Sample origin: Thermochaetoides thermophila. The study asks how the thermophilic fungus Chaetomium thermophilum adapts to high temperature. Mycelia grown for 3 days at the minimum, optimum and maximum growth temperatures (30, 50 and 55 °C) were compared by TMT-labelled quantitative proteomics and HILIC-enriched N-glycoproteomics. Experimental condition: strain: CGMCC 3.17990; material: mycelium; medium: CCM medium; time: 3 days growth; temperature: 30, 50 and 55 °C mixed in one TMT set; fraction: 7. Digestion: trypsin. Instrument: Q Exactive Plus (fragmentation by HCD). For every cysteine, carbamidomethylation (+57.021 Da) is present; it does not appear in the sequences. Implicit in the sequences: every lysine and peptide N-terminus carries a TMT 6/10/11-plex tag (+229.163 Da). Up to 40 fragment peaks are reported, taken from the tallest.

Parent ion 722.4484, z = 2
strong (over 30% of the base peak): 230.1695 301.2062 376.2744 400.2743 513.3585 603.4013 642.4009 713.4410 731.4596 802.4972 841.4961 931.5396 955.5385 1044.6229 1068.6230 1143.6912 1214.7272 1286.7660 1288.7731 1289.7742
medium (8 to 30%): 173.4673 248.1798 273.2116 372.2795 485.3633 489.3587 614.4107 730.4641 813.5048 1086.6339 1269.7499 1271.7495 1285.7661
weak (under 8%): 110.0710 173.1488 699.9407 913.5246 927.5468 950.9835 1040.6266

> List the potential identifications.
* AVIEAQNIK (99%)

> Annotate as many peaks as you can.
| m/z | ion |
|---|---|
| 230.1695 | cleaved tag |
| 400.2743 | b2 |
| 376.2744 | y1 |
| 642.4009 | b4 |
| 301.2062 | b1 |
| 931.5396 | y6 |
| 802.4972 | y5 |
| 1044.6229 | y7 |
| 713.4410 | b5 |
| 513.3585 | b3 |
| 955.5385 | b7 |
| 1143.6912 | y8 |
| 841.4961 | b6 |
| 603.4013 | y3 |
| 731.4596 | y4 |
| 1068.6230 | b8 |
| 489.3587 | y2 |
| 273.2116 | a1 |
| 372.2795 | a2 |
| 485.3633 | a3 |
| 813.5048 | a6 |
| 614.4107 | a4 |
| 913.5246 | y6-H2O |
| 1040.6266 | a8 |
| 927.5468 | a7 |

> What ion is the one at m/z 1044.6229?
m/z: 1044.6229 | Ion: y7 | Description: the last 7 residues (IEAQNIK), charge 1+

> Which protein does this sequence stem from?
Putative GTP binding protein (CTHT_0061230, G0SF92, Chaetomium thermophilum), residues 196 to 204.

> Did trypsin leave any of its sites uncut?
No missed cleavages.

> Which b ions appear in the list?
b1, b2, b3, b4, b5, b6, b7 and b8.